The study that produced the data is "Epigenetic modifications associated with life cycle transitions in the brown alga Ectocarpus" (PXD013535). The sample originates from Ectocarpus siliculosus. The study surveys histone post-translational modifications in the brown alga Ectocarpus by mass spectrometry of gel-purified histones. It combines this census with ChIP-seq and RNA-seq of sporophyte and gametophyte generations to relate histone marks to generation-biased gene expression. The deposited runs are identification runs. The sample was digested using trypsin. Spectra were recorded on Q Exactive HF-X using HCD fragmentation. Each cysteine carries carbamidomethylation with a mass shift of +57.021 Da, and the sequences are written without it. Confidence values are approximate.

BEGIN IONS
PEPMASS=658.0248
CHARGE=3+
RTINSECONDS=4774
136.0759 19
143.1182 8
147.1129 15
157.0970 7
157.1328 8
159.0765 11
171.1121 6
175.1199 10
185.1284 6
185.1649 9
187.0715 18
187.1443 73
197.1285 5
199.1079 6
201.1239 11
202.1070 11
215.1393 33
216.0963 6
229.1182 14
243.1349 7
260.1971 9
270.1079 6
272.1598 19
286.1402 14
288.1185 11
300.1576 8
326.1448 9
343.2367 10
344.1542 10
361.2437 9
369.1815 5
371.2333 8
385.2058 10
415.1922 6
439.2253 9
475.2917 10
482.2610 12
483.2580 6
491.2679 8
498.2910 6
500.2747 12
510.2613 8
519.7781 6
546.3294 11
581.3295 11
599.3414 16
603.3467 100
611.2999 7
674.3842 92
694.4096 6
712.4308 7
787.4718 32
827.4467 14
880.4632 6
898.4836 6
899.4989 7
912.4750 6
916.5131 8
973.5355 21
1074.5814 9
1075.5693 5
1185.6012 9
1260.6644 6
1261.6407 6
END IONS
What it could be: {"TLGVEVIDATGELAGANTIK": 0.99}
Modifications: none; Calculated monoisotopic mass: 1971.0524 Da; Error: +0.1 ppm; Share of listed intensity explained: 84%; Measured neutral mass: 1971.053 Da; Order not shown by the fragments: T1-L2
Peak identities: internal-LG-CO (143.1182); y1 (147.1129); internal-GV (157.0970); internal-LA-CO (157.1328); internal-TG (159.0765); internal-LG (171.1121); internal-LA (185.1284); internal-DA (187.0715); a2 (187.1443); b2-H2O (197.1285); internal-VE-CO (201.1239); b2 (215.1393); internal-NT (216.0963); internal-VE (229.1182); internal-EL (243.1349); y2 (260.1971); internal-DAT-H2O (270.1079); b3 (272.1598); internal-GVE (286.1402); internal-DAT (288.1185); internal-IDA (300.1576); y3-H2O (343.2367); internal-GANT (344.1542); y3 (361.2437); b4 (371.2333); internal-GVEV (385.2058); y4 (475.2917); b5-H2O (482.2610); b5 (500.2747); y5 (546.3294); b6-H2O (581.3295); b6 (599.3414); y6 (603.3467); y7 (674.3842); b7-H2O (694.4096); b7 (712.4308); y8 (787.4718); b8 (827.4467); b9-H2O (880.4632); b9 (898.4836); y9-NH3 (899.4989); y9 (916.5131); y10 (973.5355); y11 (1074.5814); b12 (1185.6012); y13 (1260.6644)